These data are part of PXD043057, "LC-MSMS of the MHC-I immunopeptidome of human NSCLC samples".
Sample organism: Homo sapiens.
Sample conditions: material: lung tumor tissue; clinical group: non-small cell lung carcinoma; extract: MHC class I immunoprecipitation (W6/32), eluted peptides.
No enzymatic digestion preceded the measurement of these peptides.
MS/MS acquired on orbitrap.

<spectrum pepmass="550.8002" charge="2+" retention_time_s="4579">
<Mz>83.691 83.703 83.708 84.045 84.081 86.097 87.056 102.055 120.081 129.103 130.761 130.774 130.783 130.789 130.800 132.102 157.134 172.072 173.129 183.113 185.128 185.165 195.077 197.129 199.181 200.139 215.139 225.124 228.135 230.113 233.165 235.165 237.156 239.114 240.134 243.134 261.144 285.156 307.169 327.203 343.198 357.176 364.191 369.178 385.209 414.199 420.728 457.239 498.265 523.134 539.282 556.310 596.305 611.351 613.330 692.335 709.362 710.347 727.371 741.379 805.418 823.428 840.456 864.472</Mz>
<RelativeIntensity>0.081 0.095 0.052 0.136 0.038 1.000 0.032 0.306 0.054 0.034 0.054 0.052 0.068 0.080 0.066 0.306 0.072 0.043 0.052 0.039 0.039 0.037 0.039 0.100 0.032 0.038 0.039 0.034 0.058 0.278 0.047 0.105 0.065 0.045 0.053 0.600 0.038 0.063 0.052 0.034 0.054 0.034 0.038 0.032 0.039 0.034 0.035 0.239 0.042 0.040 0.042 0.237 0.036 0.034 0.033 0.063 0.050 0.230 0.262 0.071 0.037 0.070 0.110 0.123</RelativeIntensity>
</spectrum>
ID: TQINVGNLEL, probability 0.99
Chemical formula: C47H81N13O17
Calculated monoisotopic mass: 1099.5873 Da
Mass error: -1.4 ppm
Backbone bonds with an ion: 8 of 9
Protein match: Probable ATP-dependent RNA helicase DDX17 (DDX17, Q92841)
Species: Homo sapiens
Observed mass: 1099.586 Da
Explained peaks:
- immonium E-H2O, 84.045
- immonium L/I, 86.097
- immonium N, 87.056
- immonium E, 102.055
- y1, 132.102
- internal GN, 172.072
- internal IN-CO, 200.139
- internal IN, 228.135
- b2, 230.113
- y2-H2O, 243.134
- y2, 261.144
- internal GNL, 285.156
- internal INV, 327.203
- b3, 343.198
- internal NLE, 357.176
- internal GNLE, 414.199
- b4, 457.239
- b5-NH3, 539.282
- b5, 556.310
- b6-NH3, 596.305
- b6, 613.330
- b7-H2O, 709.362
- b7-NH3, 710.347
- b7, 727.371
- y7-NH3, 741.379
- b8-NH3, 823.428
- b8, 840.456